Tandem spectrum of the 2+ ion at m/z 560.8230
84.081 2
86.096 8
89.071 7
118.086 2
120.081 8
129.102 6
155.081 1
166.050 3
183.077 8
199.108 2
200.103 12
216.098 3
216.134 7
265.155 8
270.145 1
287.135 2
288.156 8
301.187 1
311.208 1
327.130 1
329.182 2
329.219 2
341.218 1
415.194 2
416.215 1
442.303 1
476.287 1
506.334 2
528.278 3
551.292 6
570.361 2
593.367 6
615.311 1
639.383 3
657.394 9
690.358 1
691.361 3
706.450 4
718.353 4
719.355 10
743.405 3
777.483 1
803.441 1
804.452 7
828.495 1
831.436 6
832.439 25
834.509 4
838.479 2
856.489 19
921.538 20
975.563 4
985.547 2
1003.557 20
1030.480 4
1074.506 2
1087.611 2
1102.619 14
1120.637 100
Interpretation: AQSGAISKIFV [99%]
Mods: none; Molecular formula: C51H85N13O15; Matched intensity: 65%; Backbone bonds with an ion: 9 of 10; Organism: Homo sapiens
Fragment ions: 1120.637 [precursor], 1003.557 [b10], 921.538 [y9], 856.489 [b9], 200.103 [b2], 265.155 [y2], 120.081 [imm. F], 86.096 [imm. L/I], 183.077 [b2-NH3], 593.367 [y5], 706.450 [y6], 834.509 [y8], 975.563 [a10], 216.098 [int SGA], 743.405 [b8], 528.278 [b6], 329.219 [int ISK], 287.135 [b3], 838.479 [b9-H2O], 84.081 [imm. K-NH3], 118.086 [y1], 329.182 [int SGAI], 985.547 [b10-H2O], 415.194 [b5], 506.334 [y4], 327.130 [b4-NH3], 777.483 [y7], 311.208 [int ISK-H2O], 442.303 [int ISKI], 476.287 [int SKIF], 615.311 [b7], 828.495 [a9]

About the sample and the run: Sample origin: Homo sapiens. Sample details: run type: fraction series; strain: SK-N-MC expressing HLA-A*02:01; material: cells; health: Ewing sarcoma; treatment: untreated; extract: HLA class I peptides (bb7.2 immunoprecipitation); fraction: 3. Was there a digestion step? No, the peptides were measured without protease treatment. Instrument for these spectra: Orbitrap Fusion.